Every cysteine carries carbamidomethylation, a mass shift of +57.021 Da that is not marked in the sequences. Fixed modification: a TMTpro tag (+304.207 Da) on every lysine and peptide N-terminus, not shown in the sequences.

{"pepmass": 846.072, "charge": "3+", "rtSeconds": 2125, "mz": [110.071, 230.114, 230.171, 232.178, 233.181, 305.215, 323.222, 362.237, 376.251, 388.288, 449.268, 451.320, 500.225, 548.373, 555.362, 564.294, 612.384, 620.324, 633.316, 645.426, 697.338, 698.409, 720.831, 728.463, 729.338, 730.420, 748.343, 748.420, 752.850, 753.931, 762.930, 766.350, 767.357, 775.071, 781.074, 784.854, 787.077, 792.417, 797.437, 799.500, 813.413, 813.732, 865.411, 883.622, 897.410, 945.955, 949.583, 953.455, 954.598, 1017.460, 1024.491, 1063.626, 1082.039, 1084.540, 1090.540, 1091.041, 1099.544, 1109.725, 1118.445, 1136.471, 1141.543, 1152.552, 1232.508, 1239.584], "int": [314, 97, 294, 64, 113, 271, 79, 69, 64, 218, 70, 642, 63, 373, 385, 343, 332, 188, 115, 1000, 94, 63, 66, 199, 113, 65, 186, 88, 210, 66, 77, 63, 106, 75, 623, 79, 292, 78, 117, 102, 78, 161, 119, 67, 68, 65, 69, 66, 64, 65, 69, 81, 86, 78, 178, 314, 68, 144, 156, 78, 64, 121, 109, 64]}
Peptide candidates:
1. AEDM(+15.99)YSAQSHQAAT(+79.97)PPK (99%)
PTMs: oxidation on M4 and phosphorylation on T14
Cleavages seen: 9 of 16
From protein: G-protein coupled receptor family C group 5 member C (GPRC5C, Q9NQ84)
Protein's organism: Homo sapiens
Measured neutral mass: 2535.194 Da
Stretches of unproven order: E2-D3, Y5-S6, A7-H10, A12-T14
Explained peaks: 110.07 is immonium H, 305.22 is tag ion, 376.25 is b1, 451.32 is y1, 548.37 is y2, 620.32 is b3, 645.43 is y3, 720.83 is b10^2, 728.46 is y4-98, 767.36 is b4, 784.85 is b11^2, 799.50 is y5-98, 813.41 is precursor-98^3, 897.41 is b14-98^2, 953.46 is b6-64, 1017.46 is b6, 1024.49 is b7-64, 1152.55 is b8-64, 1239.58 is b9-64

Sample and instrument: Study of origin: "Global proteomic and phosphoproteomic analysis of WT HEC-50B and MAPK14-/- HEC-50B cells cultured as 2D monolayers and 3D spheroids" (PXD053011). Taxonomy: Homo sapiens. Experimental condition: strain: HEC-50B; material: cells; time: 12 days culture; extract: phosphopeptides (Fe-NTA enrichment); mixed conditions: wild type and MAPK14 knockout, 2D monolayer and 3D spheroid; fraction: 2. Protease for the digest: trypsin. Tandem mass spectra were obtained on Orbitrap Exploris 480 by means of HCD fragmentation.